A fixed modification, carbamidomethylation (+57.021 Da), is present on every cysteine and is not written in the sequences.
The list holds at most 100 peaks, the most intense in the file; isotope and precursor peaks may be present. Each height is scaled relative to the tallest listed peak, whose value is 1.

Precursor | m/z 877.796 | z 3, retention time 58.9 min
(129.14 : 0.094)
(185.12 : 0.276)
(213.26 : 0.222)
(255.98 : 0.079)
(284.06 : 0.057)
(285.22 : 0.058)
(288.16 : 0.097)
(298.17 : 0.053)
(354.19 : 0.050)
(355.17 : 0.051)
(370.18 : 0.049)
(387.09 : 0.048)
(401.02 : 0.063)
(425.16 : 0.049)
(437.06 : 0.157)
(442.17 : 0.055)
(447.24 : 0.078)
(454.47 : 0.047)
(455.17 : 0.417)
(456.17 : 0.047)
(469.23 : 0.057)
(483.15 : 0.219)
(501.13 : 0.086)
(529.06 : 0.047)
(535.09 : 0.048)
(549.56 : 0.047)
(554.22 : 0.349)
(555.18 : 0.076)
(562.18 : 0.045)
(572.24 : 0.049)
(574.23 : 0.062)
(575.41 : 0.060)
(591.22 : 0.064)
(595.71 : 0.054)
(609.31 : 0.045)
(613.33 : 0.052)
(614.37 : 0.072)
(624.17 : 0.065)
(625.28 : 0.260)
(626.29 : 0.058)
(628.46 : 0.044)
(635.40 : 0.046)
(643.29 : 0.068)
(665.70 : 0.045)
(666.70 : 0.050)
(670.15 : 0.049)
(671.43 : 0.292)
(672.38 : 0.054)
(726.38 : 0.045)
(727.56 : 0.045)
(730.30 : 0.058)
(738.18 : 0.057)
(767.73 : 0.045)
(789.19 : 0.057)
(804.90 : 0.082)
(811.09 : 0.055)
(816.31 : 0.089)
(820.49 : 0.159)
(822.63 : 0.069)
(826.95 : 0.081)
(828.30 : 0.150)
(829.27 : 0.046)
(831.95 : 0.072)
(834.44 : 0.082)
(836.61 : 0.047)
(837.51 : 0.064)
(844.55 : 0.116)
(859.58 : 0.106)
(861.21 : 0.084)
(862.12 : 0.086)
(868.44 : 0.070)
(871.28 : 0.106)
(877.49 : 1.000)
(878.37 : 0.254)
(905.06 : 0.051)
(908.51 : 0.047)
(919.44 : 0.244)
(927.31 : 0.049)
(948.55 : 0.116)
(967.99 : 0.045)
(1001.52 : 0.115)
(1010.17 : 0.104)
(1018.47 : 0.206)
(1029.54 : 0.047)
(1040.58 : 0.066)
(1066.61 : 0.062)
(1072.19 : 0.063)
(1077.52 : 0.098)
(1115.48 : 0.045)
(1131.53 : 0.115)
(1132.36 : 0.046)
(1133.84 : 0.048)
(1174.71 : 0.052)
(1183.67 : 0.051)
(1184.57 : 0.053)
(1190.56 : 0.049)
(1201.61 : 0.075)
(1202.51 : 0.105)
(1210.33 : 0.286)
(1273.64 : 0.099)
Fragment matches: 574.23 [y5], 671.43 [y6 +P], 834.44 [y7 +Y], 948.55 [y8 +N], 1077.52 [y9 +E], 1190.56 [y10 +L], 1010.17 [y17++], 1066.61 [y18++ +I], 1174.71 [y20++ +TD], 1210.33 [y21++ +A], 213.26 [b2 +VI], 613.33 [b6], 727.56 [b7 +N], 1184.57 [b11], 1029.54 [b18++], 185.12 [a2], 672.38 [y6 iso1]
Leading candidate: VIATDINESKLQELENYPGIQTR, probability 0.99
Mods: none; Matched intensity: 20%; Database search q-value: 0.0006; From protein: Dehydrogenase/reductase SDR family member 6 (BDH2, A0A8D1NLI5); Position in protein: 33-55; Taxon: Sus scrofa; Precursor neutral mass: 2630.366 Da; Order taken from the database: V1-I2, T4-D5, E8-L11, Q12-E13, G19-R23

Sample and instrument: In terms of species, the sample is from Sus scrofa domesticus. Conditions of this sample: strain: Duroc; material: seminal plasma extracellular vesicles; method: nano-LC C18, Orbitrap Fusion Lumos, positive mode, data-dependent acquisition. The sample was digested using trypsin. Fragmented using HCD. Low-resolution MS/MS; allow 0.5 m/z on fragment masses.